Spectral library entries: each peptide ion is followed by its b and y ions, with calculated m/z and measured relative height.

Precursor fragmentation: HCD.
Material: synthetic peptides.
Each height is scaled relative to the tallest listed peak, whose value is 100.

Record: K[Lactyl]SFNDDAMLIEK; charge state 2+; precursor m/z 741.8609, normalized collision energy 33
147.113; I=62.2 y1,
276.155; I=60.9 y2,
288.155; I=66.9 b2,
389.239; I=42.8 y3,
435.224; I=29.2 b3,
502.324; I=38.8 y4,
633.364; I=36.2 y5,
704.401; I=36.3 y6,
779.321; I=9.7 b6,
819.428; I=30.5 y7,
850.358; I=9.0 b7,
934.455; I=41.7 y8,
1048.498; I=54.2 y9,
1195.566; I=100.0 y10,
1282.598; I=77.9 y11

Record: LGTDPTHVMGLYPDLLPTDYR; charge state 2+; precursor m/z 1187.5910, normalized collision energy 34
171.113; I=13.1 b2,
175.119; I=38.7 y1,
338.182; I=100.0 y2,
585.288; I=14.0 b6,
651.310; I=24.2 y5,
722.347; I=34.4 b7,
764.394; I=11.6 y6,
821.415; I=35.4 b8,
877.478; I=47.1 y7,
952.456; I=8.5 b9,
1089.557; I=38.0 y9,
1122.561; I=17.0 b11,
1252.621; I=34.5 y10,
1285.625; I=15.5 b12,
1422.726; I=39.2 y12,
1553.767; I=56.2 y13,
1652.835; I=15.1 y14

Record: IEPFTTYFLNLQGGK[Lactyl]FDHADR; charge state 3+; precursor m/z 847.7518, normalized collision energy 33
175.119; I=47.1 y1,
243.134; I=33.3 b2,
290.146; I=8.5 y2,
361.183; I=12.5 y3,
498.242; I=50.0 y4,
509.241; I=6.7 y8++,
537.752; I=10.9 y9++,
613.269; I=19.3 y5,
658.323; I=9.4 y11++,
715.345; I=11.5 y12++,
760.337; I=26.5 y6,
771.887; I=9.2 y13++,
845.421; I=25.4 y14++,
926.952; I=16.9 y15++,
960.453; I=10.1 y7,
977.476; I=8.8 y16++,
1017.475; I=21.7 y8,
1028.000; I=23.1 y17++,
1074.496; I=100.0 y9,
1101.534; I=12.1 y18++,
1150.061; I=6.2 y19++,
1202.555; I=45.2 y10,
1315.639; I=26.9 y11,
1429.682; I=35.3 y12,
1542.766; I=18.6 y13,
1689.834; I=12.5 y14

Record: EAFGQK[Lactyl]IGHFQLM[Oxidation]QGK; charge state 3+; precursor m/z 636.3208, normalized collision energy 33
147.113; I=37.9 y1,
201.087; I=100.0 b2,
204.134; I=88.4 y2,
332.193; I=35.6 y3,
479.228; I=39.0 y4,
502.753; I=33.2 y8++,
531.263; I=71.8 y9++,
587.805; I=53.9 y10++,
592.312; I=34.5 y5,
687.864; I=93.1 y11++,
720.371; I=37.1 y6,
751.893; I=18.8 y12++,
780.404; I=92.8 y13++,
853.938; I=25.7 y14++,
867.439; I=69.9 y7,
1004.498; I=25.6 y8,
1061.520; I=80.2 y9,
1174.604; I=30.1 y10

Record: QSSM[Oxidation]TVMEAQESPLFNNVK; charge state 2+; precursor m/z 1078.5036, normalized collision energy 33
147.113; I=30.6 y1,
216.098; I=27.7 b2,
303.130; I=13.3 b3,
360.224; I=22.0 y3,
474.267; I=71.5 y4,
621.336; I=46.7 y5,
831.472; I=100.0 y7,
918.504; I=58.9 y8,
1047.547; I=26.8 y9,
1175.605; I=31.9 y10,
1246.643; I=66.1 y11,
1375.685; I=39.1 y12,
1506.726; I=68.9 y13,
1605.794; I=13.7 y14